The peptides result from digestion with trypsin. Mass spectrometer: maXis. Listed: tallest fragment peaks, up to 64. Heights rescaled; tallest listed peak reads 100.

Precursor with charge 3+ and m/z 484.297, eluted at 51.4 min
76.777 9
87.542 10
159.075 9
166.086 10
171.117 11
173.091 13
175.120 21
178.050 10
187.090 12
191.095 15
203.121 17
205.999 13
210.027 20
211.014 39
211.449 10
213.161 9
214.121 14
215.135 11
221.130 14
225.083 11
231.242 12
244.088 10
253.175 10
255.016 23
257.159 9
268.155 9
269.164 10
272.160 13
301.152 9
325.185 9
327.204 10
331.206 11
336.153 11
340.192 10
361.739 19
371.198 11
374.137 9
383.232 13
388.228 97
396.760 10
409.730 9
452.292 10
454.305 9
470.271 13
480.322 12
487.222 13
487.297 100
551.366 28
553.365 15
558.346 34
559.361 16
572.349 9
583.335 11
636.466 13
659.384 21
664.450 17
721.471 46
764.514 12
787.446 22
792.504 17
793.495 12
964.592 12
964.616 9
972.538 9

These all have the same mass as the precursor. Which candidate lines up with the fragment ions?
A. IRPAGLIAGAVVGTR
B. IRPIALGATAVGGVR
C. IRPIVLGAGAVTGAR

Answer B: IRPIALGATAVGGVR. Number of matched b and y ions: 5 for A, 14 for B and 2 for C.

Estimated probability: 0.99
Labelled peaks: int AT (173.091); y1 (175.120); y2-NH3 (257.159); int TAV (272.160); int GATA (301.152); y3 (331.206); y4-NH3 (371.198); y4 (388.228); b8++ (396.760); y5-NH3 (470.271); b4 (480.322); y5 (487.297); b5 (551.366); y6 (558.346); y7 (659.384); b6 (664.450); b7 (721.471); a8 (764.514); y9 (787.446); b8 (792.504); b10 (964.592)